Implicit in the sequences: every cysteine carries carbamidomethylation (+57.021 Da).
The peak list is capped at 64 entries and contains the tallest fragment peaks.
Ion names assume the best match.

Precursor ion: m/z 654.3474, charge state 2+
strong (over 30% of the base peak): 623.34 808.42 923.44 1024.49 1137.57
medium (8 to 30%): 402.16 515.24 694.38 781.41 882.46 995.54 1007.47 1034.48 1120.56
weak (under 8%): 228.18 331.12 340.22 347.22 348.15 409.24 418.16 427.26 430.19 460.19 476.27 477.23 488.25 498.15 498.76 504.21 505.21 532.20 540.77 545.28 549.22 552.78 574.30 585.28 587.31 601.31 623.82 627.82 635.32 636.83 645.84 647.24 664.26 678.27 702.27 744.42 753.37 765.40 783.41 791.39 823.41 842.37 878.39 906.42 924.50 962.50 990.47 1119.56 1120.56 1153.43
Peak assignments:
347.22,y3 +SLK
476.27,y4 +E
623.34,y5 +F
694.38,y6 +A
808.42,y7 +N
923.44,y8 +D
1024.49,y9 +T
1137.57,y10 +L
791.39,y7-NH3
906.42,y8-NH3
1007.47,y9-NH3
1119.56,y10-H2O
1120.56,y10-NH3
348.15,AFE internal
402.16,TDNA internal
477.23,FESL internal
Peptide: AVLTDNAFESLK
Estimated confidence: 0.99
Mods: none; Formula: C58H94N14O20; Mass error: +2.6 ppm; Explained intensity: 61%; Cleavages seen: 8 of 11; Measured neutral mass: 1306.680 Da; Residues the ladder does not order: A1-V2, S10-K12

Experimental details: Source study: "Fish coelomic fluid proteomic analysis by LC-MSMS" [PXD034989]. Proteins were cut into peptides with trypsin. The mass spectrometer was timsTOF Pro.